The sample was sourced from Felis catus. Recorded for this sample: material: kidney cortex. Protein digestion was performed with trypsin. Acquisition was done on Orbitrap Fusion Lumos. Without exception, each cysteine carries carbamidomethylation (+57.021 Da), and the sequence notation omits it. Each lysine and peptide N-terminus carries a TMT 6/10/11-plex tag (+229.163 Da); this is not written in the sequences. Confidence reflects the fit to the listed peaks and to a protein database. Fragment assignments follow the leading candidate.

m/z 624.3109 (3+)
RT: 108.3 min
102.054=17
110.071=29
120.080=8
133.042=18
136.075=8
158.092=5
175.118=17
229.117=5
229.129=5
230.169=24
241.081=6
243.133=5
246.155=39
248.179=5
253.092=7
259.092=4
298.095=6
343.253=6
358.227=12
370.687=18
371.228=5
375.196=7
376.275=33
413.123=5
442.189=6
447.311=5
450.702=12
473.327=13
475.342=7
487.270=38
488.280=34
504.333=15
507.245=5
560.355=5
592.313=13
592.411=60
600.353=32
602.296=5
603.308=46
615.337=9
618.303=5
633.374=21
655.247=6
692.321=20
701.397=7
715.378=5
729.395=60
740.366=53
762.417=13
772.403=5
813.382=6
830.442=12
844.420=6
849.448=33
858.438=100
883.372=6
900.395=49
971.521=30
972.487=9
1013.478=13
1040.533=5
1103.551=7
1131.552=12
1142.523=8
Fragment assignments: 175.118 -> y1 +R | 246.155 -> y2 +A | 375.196 -> y3 +E | 488.280 -> y4 +L | 603.308 -> y5 +D | 740.366 -> y6 +H | 370.687 -> y6++ | 900.395 -> y7 +C | 450.702 -> y7++ | 1013.478 -> y8 +I | 507.245 -> y8++ | 1142.523 -> y9 +E | 358.227 -> b1 +Q | 487.270 -> b2 +E | 600.353 -> b3 +L | 729.395 -> b4 +E | 858.438 -> b5 +E | 971.521 -> b6 +I | 1131.552 -> b7 +C | 692.321 -> b9++ +HD | 813.382 -> b11++ +LE | 158.092 -> y1-NH3 | 229.129 -> y2-NH3 | 883.372 -> y7-NH3 | 442.189 -> y7-NH3++ | 701.397 -> a4 | 830.442 -> a5 | 1103.551 -> a7 | 618.303 -> precursor-H2O+++ | 229.117 -> int DL | 241.081 -> int EE-H2O | 243.133 -> int EL | 253.092 -> int HD | 259.092 -> int EE | 298.095 -> int CH | 413.123 -> int CHD | 102.054 -> E immonium | 110.071 -> H immonium | 133.042 -> C(cam) immonium | 230.169 -> cleaved tag
Proposed peptide: QELEEICHDLEAR [very strong, 99%]
Precursor mass error: +0.8 ppm | Intensity explained: 73% | Protein's organism: Felis catus | Precursor neutral mass: 1869.911 Da | Order taken from the database: none